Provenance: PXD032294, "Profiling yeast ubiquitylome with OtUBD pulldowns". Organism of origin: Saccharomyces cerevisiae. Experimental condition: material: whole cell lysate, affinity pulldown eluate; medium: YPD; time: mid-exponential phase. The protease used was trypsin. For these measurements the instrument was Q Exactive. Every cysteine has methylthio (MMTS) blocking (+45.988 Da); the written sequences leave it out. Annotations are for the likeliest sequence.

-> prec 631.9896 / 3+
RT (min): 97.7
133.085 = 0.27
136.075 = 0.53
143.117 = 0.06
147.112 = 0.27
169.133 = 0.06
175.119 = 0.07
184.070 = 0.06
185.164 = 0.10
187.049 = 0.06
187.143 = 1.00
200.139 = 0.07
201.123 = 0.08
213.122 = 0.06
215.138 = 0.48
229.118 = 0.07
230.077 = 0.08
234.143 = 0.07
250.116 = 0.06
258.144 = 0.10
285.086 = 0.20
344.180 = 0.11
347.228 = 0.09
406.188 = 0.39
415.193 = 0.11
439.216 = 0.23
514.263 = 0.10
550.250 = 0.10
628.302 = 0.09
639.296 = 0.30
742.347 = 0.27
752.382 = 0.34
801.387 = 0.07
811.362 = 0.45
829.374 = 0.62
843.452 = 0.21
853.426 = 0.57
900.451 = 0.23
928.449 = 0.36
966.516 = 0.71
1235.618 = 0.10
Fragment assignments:
* 136.08 = immonium Y
* 147.11 = y1
* 187.14 = internal IT-CO
* 215.14 = internal IT
* 230.08 = internal N(+0.98)GG
* 258.14 = y2-H2O
* 406.19 = b8-H2O(2+)
* 415.19 = b8(2+)
* 439.22 = y3
* 514.26 = b4
* 550.25 = y4-H2O
* 628.30 = b6
* 639.30 = y5
* 742.35 = b7
* 752.38 = y6
* 801.39 = b15-NH3(2+)
* 811.36 = b8-H2O
* 829.37 = b8
* 853.43 = y7
* 900.45 = a9
* 928.45 = b9
* 966.52 = y8
Ranking:
  RIEN(+0.98)GGNSVITLAEYEK (0.95)
Mods: deamidation on N4
Monoisotopic mass: 1892.9480 Da
Explained intensity: 81%
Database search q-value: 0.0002
Protein match: Signal recognition particle subunit SRP68 (SRP68, P38687)
Residues: 478-494
Organism: Saccharomyces cerevisiae
Measured neutral mass: 1892.947 Da
Residues whose order the peaks leave open: R1-N4, A13-E14, Y15-E16